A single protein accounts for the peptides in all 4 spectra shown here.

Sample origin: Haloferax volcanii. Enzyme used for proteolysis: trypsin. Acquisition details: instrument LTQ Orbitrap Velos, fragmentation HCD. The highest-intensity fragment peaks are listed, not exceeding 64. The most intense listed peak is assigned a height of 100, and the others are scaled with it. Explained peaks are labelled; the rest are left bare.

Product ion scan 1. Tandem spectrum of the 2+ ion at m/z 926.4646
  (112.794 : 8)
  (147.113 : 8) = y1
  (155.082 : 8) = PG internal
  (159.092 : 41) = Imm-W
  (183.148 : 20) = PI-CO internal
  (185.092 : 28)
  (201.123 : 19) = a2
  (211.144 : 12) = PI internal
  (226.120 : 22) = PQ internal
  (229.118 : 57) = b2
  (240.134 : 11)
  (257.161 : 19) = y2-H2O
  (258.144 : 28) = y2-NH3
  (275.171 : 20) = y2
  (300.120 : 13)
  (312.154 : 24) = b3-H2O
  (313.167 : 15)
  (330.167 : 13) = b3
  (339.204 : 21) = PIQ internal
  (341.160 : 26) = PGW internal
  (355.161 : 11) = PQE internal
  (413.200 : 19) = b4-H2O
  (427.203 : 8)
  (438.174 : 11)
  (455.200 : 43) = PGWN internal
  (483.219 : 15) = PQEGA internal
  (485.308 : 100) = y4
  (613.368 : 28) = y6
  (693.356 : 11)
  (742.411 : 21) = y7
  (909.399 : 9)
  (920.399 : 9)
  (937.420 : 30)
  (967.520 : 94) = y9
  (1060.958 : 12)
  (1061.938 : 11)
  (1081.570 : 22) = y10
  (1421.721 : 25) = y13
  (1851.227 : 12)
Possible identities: {"IDTTPGWNPQEGAPIQK": 0.99}

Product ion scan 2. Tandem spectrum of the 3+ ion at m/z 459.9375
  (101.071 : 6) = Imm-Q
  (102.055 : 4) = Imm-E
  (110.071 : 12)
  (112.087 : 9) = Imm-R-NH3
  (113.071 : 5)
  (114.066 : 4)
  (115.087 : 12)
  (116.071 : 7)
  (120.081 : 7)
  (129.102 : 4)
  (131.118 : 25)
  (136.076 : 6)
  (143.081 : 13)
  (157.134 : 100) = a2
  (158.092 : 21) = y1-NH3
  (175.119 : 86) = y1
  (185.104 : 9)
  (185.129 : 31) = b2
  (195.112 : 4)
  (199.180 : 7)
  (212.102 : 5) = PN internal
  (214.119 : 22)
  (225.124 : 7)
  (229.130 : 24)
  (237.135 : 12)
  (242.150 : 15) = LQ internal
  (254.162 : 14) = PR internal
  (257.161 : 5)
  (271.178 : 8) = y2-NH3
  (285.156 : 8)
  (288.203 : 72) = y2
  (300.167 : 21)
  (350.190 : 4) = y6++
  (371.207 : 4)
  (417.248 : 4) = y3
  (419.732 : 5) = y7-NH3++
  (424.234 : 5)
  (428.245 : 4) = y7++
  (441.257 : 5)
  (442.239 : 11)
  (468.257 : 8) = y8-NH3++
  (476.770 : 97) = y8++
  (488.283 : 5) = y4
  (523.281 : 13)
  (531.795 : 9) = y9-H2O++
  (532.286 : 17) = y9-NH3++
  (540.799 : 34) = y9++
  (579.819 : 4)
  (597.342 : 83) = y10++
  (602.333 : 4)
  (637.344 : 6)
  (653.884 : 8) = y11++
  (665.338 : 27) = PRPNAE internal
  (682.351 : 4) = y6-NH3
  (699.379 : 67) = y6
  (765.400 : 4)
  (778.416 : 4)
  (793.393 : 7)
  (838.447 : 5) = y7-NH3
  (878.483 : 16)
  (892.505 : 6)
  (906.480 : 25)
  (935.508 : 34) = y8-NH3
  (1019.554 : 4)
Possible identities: {"ALLQPRPNAEIR": 0.99}

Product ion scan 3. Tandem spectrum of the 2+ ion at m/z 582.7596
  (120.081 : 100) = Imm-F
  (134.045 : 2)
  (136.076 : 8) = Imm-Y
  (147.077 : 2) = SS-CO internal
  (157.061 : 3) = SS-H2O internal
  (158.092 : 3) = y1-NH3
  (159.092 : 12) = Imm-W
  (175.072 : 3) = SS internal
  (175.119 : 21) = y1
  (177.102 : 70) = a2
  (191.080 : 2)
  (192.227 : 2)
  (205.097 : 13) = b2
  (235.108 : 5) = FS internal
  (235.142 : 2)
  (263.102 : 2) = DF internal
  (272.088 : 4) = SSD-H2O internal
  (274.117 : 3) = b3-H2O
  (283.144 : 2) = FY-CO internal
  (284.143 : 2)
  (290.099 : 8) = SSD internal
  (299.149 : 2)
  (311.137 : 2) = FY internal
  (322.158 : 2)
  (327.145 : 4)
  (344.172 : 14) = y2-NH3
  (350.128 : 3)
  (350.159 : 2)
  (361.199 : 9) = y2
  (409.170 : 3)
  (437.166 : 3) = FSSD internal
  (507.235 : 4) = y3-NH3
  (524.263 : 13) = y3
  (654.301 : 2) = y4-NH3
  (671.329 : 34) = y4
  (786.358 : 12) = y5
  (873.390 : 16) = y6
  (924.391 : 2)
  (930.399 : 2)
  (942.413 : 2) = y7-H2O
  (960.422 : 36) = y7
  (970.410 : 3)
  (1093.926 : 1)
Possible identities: {"GFSSDFYWR": 0.99}

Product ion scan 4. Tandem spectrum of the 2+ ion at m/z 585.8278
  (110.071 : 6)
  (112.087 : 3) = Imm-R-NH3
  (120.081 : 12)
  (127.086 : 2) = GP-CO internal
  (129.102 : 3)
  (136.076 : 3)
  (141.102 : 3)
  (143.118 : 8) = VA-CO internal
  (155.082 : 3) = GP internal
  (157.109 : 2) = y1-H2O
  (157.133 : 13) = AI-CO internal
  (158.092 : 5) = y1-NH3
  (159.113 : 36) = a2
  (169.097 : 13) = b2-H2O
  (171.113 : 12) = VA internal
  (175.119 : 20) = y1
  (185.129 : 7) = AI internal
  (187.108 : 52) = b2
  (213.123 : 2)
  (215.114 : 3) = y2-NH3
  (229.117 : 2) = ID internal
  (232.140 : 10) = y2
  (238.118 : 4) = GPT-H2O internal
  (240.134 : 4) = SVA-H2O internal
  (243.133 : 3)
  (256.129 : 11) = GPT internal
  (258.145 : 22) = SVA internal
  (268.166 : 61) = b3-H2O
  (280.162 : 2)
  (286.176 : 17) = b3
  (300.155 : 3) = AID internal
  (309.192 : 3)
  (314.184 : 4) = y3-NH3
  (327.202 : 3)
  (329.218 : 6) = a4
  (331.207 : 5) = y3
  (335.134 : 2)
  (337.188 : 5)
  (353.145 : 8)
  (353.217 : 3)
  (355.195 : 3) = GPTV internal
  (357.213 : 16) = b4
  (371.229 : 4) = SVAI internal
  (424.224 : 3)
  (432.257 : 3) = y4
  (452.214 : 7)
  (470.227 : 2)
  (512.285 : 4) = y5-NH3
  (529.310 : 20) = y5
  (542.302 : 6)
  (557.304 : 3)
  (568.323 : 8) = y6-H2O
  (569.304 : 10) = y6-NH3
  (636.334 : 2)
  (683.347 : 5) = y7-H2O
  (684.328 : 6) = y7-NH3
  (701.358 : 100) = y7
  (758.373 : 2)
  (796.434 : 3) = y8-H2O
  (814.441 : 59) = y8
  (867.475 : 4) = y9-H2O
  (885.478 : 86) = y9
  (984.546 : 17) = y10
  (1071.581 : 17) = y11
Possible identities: {"VSVAIDGPTVGR": 0.99}

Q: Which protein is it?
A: Probable translation initiation factor IF-2 (infB, A0A8T5C3N7).

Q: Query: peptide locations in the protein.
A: IDTTPGWNPQEGAPIQK (140-156), GFSSDFYWR (184-192), ALLQPRPNAEIR (287-298), VSVAIDGPTVGR (537-548).

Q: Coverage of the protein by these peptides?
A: The protein has 600 residues and they cover 50 of them (8%).